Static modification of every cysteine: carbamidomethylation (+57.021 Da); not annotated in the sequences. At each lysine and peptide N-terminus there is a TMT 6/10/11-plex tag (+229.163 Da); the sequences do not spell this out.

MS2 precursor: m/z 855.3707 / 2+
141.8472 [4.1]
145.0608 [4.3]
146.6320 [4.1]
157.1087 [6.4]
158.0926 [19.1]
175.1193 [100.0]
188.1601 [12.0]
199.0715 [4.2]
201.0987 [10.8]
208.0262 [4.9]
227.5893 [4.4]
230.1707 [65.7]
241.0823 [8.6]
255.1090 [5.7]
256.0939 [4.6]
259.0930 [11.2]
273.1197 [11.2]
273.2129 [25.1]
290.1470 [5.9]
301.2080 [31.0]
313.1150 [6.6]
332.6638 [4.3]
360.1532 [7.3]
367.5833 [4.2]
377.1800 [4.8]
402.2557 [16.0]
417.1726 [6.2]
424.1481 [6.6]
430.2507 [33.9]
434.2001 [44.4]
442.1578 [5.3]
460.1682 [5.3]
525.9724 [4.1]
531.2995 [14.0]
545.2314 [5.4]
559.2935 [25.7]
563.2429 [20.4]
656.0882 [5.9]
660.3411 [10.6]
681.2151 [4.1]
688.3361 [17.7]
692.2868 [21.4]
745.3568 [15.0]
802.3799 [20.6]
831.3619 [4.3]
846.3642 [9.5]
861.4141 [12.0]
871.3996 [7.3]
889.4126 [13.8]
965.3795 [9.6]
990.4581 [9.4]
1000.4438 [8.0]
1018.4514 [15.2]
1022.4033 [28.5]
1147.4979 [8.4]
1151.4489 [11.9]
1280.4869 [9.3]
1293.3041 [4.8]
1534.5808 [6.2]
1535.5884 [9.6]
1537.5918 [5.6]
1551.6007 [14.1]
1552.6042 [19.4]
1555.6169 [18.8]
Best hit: AEEEGGSEEEGSDR
Assignment confidence: 0.99
Modifications: only the fixed ones
Calculated monoisotopic mass: 1708.7227 Da
Error: +2.4 ppm
Intensity explained: 79%
Bonds covered: 13 of 13
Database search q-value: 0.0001
Observed mass: 1708.727 Da
Fragment assignments: y1 175.12 | y2 290.15 | y3 377.18 | y4 434.20 | y5 563.24 | y6 692.29 | y9 965.38 | y10 1022.40 | y11 1151.45 | y12 1280.49 | b1 301.21 | b2 430.25 | b3 559.29 | b4 688.34 | b5 745.36 | b6 802.38 | b7 889.41 | b8 1018.45 | b9 1147.50 | y1-H2O 157.11 | y1-NH3 158.09 | y2-NH3 273.12 | y3-NH3 360.15 | y4-NH3 417.17 | y5-H2O 545.23 | b7-H2O 871.40 | b8-H2O 1000.44 | a1 273.21 | a2 402.26 | a3 531.30 | a4 660.34 | a7 861.41 | a8 990.46 | p-H2O++ 846.36 | GS internal 145.06 | EE-H2O internal 241.08 | EE internal 259.09 | cleaved tag 230.17

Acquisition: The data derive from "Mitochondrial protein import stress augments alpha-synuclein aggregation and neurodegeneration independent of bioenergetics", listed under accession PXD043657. The analysed material came from Mus musculus. Recorded for this sample: material: spinal cord, Triton X-100 insoluble fraction; extract: 0.5% Triton X-100 insoluble fraction. Protease used: trypsin. Instrument used: Orbitrap Fusion Lumos.